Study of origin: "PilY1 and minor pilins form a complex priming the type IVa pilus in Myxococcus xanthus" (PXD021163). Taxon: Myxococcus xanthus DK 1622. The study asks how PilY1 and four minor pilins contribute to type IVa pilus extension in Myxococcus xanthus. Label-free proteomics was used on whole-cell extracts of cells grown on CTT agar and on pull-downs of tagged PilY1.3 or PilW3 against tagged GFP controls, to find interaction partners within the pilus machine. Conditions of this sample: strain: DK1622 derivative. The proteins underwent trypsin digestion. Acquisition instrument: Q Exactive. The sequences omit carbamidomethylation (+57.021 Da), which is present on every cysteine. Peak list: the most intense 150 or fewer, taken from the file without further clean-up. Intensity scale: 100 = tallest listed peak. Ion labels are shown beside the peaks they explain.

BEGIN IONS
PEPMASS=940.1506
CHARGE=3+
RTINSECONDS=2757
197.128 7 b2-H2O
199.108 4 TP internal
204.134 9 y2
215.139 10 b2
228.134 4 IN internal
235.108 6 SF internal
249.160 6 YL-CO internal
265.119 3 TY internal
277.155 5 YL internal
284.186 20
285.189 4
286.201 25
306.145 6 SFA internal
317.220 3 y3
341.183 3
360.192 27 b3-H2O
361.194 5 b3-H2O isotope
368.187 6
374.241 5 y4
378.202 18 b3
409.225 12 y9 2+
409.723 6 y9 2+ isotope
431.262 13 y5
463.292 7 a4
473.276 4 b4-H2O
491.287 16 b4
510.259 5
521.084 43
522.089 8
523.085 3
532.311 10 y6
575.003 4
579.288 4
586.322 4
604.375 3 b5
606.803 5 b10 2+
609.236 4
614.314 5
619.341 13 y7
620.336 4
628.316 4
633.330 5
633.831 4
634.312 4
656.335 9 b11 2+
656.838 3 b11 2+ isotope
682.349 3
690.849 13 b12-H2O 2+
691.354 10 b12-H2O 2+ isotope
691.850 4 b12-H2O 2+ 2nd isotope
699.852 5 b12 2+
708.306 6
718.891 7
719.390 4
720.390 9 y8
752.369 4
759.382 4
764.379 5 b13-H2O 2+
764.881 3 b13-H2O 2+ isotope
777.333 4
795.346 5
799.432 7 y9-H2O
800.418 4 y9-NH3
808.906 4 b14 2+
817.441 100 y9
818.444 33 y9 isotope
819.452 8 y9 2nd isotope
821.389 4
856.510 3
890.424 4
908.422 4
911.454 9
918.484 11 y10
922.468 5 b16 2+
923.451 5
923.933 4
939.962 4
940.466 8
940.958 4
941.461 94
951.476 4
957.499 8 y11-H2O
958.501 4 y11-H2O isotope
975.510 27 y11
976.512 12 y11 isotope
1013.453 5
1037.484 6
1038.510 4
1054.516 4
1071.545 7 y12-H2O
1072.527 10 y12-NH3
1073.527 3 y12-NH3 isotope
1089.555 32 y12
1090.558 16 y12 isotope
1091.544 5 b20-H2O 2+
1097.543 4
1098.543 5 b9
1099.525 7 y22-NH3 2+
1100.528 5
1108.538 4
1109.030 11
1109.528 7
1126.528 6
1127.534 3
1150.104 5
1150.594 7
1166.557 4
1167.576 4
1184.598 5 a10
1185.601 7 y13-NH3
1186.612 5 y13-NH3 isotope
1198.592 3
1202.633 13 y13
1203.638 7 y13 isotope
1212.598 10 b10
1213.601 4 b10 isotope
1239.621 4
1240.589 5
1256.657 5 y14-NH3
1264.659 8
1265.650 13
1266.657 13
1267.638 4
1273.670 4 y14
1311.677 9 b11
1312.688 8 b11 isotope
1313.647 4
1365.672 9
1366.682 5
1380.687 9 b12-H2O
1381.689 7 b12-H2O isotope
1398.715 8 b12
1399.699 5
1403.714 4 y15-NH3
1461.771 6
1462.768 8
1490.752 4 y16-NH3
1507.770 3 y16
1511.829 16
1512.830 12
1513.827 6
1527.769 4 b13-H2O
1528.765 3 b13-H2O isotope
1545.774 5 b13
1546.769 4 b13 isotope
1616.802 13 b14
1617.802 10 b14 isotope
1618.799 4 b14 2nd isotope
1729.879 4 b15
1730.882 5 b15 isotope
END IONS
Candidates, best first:
1. LTYLINQDHNVSFALNGTPTSTGGLGK - 0.99
Calculated mass: 2817.4297 Da | Precursor mass error: +0.1 ppm | Bonds covered: 21 of 26 | Residues whose order the peaks leave open: L1-T2, N6-H9, G26-K27